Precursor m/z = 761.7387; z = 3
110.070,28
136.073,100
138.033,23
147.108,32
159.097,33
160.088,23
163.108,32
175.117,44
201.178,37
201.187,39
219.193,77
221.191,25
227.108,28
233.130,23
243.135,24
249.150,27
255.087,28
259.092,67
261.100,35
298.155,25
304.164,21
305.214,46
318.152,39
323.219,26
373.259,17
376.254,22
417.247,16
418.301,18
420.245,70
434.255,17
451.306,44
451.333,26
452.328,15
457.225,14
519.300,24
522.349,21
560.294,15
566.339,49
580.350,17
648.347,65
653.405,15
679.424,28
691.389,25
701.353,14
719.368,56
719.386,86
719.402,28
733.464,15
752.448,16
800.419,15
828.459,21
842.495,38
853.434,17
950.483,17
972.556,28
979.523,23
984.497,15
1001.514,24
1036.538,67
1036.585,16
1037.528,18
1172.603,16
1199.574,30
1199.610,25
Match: [iTRAQ8plex]-DVEAPYGYIEYLDK[iTRAQ8plex]
Match probability: 0.99
Modifications: an iTRAQ 8-plex tag on the N-terminus and an iTRAQ 8-plex tag on K14
Formula: C92[13C]14H159N21[15N]2O32
Theoretical neutral mass: 2282.1932 Da
Precursor mass error: +0.5 ppm
Intensity explained: 33%
Bonds covered: 10 of 13
Termini: one end was not made by the enzyme
Fragment annotation:
y2 566.339
y3 679.424
y4 842.495
b1 420.245
b2 519.300
b3 648.347
b4 719.386
b6 979.523
b7 1036.538
b8 1199.574
a4 691.389
Y immonium 136.073
whole tag 305.214

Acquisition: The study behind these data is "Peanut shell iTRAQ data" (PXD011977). The sample was prepared from Arachis hypogaea. Sample conditions: run type: fraction series; material: shell; extract: high-pH reversed-phase peptide fraction; itraq channels: mixed treatment conditions. Proteolysis: trypsin. The instrument in this experiment was TripleTOF 5600.